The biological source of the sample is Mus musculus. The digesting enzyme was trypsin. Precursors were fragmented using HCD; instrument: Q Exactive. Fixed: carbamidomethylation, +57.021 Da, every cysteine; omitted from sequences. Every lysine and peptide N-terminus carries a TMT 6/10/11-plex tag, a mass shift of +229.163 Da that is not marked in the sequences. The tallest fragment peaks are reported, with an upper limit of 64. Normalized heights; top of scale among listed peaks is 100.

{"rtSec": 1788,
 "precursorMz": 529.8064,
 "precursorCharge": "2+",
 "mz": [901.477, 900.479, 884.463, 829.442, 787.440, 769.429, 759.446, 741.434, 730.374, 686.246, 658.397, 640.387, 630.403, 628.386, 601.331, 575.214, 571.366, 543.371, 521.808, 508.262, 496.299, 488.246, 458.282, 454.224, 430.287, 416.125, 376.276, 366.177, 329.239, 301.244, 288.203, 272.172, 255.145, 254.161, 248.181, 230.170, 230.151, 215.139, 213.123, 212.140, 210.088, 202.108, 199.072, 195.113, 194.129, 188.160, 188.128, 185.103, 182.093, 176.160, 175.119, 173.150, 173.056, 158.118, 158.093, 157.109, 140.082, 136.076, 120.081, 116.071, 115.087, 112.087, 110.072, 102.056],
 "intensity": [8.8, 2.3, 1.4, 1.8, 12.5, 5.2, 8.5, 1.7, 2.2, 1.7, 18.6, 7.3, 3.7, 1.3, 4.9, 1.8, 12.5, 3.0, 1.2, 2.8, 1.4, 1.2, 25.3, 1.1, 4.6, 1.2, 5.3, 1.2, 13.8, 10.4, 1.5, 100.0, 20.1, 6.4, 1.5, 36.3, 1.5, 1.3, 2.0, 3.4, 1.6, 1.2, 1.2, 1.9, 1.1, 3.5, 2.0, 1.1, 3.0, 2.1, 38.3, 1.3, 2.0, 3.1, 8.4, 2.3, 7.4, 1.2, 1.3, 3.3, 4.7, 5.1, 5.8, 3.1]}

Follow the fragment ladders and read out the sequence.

The uncharged mass of the precursor at m/z 529.8064 (2+) is 1057.598 Da.

Take water plus a proton (19.018) as the start and read the y series from the C-terminus:
y1 175.119: +156.101 = R
y2 272.172: +97.053 = P
y4 488.246: +216.074 = a gap (could be D + T, or E + S, in either order)
y5 601.331: +113.085 = L/I
y6 730.374: +129.043 = E
Subtracting the last y ion from MH+: 328.23 = V with the terminal +229.16

b ions read from the N-terminal end; the starting point is a proton (1.007):
b1 329.239: +328.232 = V with the terminal +229.16
b2 458.282: +129.043 = E
b3 571.366: +113.084 = L/I
b4 658.397: +87.031 = S
b5 787.440: +129.043 = E
Difference between MH+ less water and the last b ion: 253.15 = a gap (could be P + R, in either order)

Result: VELSEPR, 1057.597 Da (calculated). The steps do not tell L from I, so the letters chosen there are not shown by the ladders.

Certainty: 99%
Fragment assignments: 272.172: y2, 175.119: y1, 230.170: tag ion, 458.282: b2, 255.145: y2-NH3, 658.397: b4, 329.239: b1, 787.440: b5, 571.366: b3, 301.244: a1, 759.446: a5, 158.093: y1-NH3, 640.387: b4-H2O, 254.161: y2-H2O, 769.429: b5-H2O, 112.087: immonium R-NH3, 601.331: y5, 430.287: a2, 630.403: a4, 102.056: immonium E, 543.371: a3, 157.109: y1-H2O, 730.374: y6, 488.246: y4